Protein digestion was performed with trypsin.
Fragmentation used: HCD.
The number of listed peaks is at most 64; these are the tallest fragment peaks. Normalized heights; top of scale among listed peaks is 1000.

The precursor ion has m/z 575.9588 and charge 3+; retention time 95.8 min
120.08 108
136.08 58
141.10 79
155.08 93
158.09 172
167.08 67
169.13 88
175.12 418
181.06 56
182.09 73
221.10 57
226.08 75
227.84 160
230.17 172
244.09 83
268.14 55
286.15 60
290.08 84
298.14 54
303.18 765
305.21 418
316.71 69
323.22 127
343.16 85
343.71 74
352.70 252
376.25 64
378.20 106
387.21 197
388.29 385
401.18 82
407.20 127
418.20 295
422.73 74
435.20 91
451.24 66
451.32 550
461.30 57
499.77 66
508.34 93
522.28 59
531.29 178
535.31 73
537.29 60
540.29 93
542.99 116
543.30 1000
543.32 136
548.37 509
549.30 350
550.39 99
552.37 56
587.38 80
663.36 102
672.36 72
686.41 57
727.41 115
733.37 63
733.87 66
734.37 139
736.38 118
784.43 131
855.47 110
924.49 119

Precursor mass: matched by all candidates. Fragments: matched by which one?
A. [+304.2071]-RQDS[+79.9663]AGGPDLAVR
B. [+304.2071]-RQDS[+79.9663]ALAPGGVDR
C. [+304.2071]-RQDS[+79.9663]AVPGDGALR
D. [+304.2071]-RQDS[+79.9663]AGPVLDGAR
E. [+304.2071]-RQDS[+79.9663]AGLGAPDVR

Chosen: D ([+304.2071]-RQDS[+79.9663]AGPVLDGAR).

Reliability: very high, 99%
Peaks accounted for:
155.08,int. GP
158.09,y1-17
175.12,y1
244.09,int. QD
286.15,y3-17
303.18,y3
305.21,intact tag
352.70,b3(2+)
387.21,b4-98(2+)
401.18,y4-17
418.20,y4
422.73,b5-98(2+)
451.24,b6-98(2+)
499.77,b7-98(2+)
531.29,y5
543.30,prec-98(3+)
549.30,b8-98(2+)
663.36,b10-98(2+)
727.41,y7
784.43,y8
855.47,y9
924.49,y10-98